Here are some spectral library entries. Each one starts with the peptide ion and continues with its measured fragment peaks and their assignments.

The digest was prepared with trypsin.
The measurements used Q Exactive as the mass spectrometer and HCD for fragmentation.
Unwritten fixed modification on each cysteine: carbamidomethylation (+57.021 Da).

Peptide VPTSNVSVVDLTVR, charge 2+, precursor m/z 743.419
	301.920 = 9
	400.182 = 11 (int(PTSN))
	403.227 = 14
	440.243 = 8
	481.239 = 12 (b5-H2O)
	488.321 = 29 (y4)
	499.251 = 29 (b5)
	499.746 = 9
	517.433 = 10
	603.348 = 11 (y5)
	670.615 = 10
	685.364 = 12 (b7)
	693.878 = 48 (y13^2)
	702.413 = 30 (y6)
	801.479 = 15 (y7)
	878.436 = 16
	888.517 = 100 (y8)
	987.583 = 34 (y9)
	1101.618 = 18 (y10)
	1188.656 = 44 (y11)
	1189.640 = 16
	1272.678 = 10 (y12-NH3)
	1289.711 = 45 (y12)
P(correct): 99%

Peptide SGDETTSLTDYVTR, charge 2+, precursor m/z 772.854
	303.050 = 18
	326.266 = 12
	348.663 = 13
	361.130 = 14
	371.126 = 17
	400.183 = 20
	538.298 = 49 (y4)
	649.812 = 13
	653.325 = 30 (y5)
	754.374 = 54 (y6)
	867.455 = 37 (y7)
	868.448 = 16
	947.246 = 16
	954.485 = 90 (y8)
	1055.535 = 100 (y9)
	1156.578 = 55 (y10)
P(correct): 99%